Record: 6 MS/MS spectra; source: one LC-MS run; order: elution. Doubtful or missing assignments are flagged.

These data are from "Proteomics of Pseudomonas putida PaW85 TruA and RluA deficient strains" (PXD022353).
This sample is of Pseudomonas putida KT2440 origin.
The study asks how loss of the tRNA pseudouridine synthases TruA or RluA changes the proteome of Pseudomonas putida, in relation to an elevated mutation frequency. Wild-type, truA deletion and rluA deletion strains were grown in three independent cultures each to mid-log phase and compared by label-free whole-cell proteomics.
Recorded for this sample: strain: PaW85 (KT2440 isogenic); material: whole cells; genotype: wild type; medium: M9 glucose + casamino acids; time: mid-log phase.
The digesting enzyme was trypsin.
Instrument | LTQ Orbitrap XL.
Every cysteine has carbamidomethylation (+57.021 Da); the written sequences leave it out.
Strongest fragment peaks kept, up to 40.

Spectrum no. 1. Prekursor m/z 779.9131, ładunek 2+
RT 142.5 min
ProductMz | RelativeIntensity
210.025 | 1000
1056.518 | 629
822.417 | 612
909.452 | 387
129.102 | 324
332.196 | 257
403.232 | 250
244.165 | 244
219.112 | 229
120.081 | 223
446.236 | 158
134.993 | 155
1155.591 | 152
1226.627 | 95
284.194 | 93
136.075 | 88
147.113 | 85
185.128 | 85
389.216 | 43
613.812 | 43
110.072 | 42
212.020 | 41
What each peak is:
y10: 1056.518
y8: 822.417
y9: 909.452
b3: 332.196
b4: 403.232
b2: 219.112
immonium F: 120.081
y4: 446.236
y11: 1155.591
y12: 1226.627
int(IAV): 284.194
int(AI): 185.128
y12++: 613.812
immonium H: 110.072
Suggested sequence: FAIAVFSPAHAPSSR via the M+1 peak
Assignment confidence: fair, 70%
Other candidates: FALAVFSPAHAPSSR via the M+1 peak (speculative, 30%)

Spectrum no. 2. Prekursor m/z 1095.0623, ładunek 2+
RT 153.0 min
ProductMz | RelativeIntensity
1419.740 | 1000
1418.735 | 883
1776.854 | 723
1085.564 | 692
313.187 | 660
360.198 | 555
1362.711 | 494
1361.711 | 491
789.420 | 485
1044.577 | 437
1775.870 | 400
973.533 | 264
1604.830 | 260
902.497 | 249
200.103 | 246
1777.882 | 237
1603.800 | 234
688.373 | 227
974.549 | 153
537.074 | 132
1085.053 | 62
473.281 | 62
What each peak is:
y14 13C: 1419.740
y14: 1418.735
p-H2O++ 13C: 1085.564
b3: 313.187
y3: 360.198
y13 13C: 1362.711
y13: 1361.711
y7: 789.420
y10: 1044.577
y18: 1775.870
y9: 973.533
y8: 902.497
b2: 200.103
y16: 1603.800
y6: 688.373
p-H2O++: 1085.053
y4: 473.281
Suggested sequence: QALVGDGQGPGYAALTSQIGQR via the M+2 peak
Assignment confidence: firm, 99%
Matched intensity: 83%; Backbone bonds with an ion: 13 of 21

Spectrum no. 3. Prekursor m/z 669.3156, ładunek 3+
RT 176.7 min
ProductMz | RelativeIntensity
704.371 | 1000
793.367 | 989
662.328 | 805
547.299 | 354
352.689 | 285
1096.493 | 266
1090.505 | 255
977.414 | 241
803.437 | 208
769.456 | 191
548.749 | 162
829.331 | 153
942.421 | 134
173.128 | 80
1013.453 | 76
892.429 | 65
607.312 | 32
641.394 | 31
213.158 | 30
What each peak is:
y7: 793.367
y6: 662.328
y5: 547.299
b11-H2O: 1096.493
b11-H2O++: 548.749
b8: 829.331
b9: 942.421
a2: 173.128
b10: 1013.453
y8: 892.429
Suggested sequence: VTGDHMGMLATVMN(+0.98)GLAMR
Assignment confidence: good, 90%
Matched intensity: 58%; Backbone bonds with an ion: 7 of 18

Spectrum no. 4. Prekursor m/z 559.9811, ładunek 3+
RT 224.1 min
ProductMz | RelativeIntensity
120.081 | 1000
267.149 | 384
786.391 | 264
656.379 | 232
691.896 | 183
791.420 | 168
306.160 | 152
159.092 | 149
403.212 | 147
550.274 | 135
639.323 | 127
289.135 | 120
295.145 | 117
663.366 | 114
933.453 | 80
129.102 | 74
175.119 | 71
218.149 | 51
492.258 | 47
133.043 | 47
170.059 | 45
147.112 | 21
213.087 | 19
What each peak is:
immonium F: 120.081
a2: 267.149
y12++: 656.379
y13++: 691.896
b2: 295.145
y1-H2O: 129.102
y2: 218.149
y1: 147.112
int(PD): 213.087
Suggested sequence: FFAPDIEKAVDLLAK via the M+1 peak
Assignment confidence: good, 85%
Other candidates: something unlisted (speculative, 15%)
Matched intensity: 56%; Backbone bonds with an ion: 4 of 14

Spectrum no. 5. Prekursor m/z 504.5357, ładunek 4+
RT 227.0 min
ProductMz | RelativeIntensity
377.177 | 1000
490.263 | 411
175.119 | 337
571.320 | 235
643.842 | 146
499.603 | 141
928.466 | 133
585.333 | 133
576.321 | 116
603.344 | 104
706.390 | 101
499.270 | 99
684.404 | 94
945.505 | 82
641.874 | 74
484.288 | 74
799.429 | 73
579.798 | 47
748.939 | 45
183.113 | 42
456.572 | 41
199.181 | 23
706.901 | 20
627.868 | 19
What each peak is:
y3: 377.177
y4: 490.263
y1: 175.119
b5: 571.320
b8: 928.466
b10++: 585.333
b10-H2O++: 576.321
y5: 603.344
b12++: 706.390
b6: 684.404
b11++: 641.874
b4: 484.288
b7: 799.429
Suggested sequence: VRIDSLDEKILELISDR via the M+1 peak
Assignment confidence: firm, 99%
Matched intensity: 80%; Backbone bonds with an ion: 11 of 16

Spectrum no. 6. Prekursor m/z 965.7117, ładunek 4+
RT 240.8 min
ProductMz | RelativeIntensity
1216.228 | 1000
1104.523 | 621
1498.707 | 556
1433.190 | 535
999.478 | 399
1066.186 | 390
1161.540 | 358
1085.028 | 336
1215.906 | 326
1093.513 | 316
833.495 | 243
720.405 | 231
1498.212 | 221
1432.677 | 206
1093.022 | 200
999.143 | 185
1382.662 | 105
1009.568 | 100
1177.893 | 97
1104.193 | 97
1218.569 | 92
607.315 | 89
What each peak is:
y28+++ 13C: 1104.523
y25++ 13C: 1498.707
y24++ 13C: 1433.190
y25+++ 13C: 999.478
y19++: 1161.540
y31+++: 1215.906
y25++: 1498.212
y24++: 1432.677
y18++: 1093.022
y25+++: 999.143
y11: 1382.662
y28+++: 1104.193
Suggested sequence: VLDGYDSLMTTNLLHGFLWQNGEAMNYDRNLEK via the M+2 peak
Assignment confidence: speculative, 30%
Other candidates: VLDGYDSLMTTN(+0.98)LLHGFLWQNGEAMNYDRNLEK via the M+1 peak (speculative, 15%); VLDGYDSLMTTNLLHGFLWQN(+0.98)GEAMNYDRNLEK via the M+1 peak (speculative, 10%); something unlisted (tentative, 45%)